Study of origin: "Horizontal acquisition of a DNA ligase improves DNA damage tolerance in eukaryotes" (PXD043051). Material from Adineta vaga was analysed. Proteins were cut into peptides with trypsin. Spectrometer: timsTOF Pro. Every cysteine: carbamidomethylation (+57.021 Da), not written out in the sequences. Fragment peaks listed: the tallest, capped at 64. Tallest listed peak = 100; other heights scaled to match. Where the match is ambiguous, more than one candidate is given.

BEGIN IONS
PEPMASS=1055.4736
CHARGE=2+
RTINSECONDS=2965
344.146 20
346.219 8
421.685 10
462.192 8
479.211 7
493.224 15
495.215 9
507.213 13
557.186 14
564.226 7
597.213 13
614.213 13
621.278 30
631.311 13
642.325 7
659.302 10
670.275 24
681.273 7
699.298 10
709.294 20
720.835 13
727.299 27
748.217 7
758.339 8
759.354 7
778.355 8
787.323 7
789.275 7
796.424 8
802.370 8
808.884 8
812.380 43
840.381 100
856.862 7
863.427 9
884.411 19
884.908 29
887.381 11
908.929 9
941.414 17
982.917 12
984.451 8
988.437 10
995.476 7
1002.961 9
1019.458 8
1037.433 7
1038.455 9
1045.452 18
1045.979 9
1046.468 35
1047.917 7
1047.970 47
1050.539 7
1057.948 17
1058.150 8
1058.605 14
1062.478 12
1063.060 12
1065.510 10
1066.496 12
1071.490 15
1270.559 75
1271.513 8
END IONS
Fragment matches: 493.224 (y3 +CWK); 621.278 (y4 +Q); 758.339 (y5 +H); 887.381 (y6 +E); 988.437 (y7 +T); 1045.452 (y8 +G); 1270.559 (y10 +PQ); 720.835 (y12^2+ +GL); 802.370 (y13^2+ +Y); 941.414 (y15^2+ +DY); 344.146 (b3 +LN[Deamidated]D); 507.213 (b4 +Y); 670.275 (b5 +Y); 727.299 (b6 +G); 840.381 (b7 +L); 709.294 (b6-18); 479.211 (a4); 699.298 (a6); 812.380 (a7); 1046.468 (p-18^2+); 557.186 (int. N[Deamidated]DYY)
Best hit: LN[Deamidated]DYYGLPQGTEHQCWK 0.70; IN[Deamidated]DYYGLPQGTEHQCWK 0.30
The I/L forms fit the peaks equally well.
Observed mass: 2108.933 Da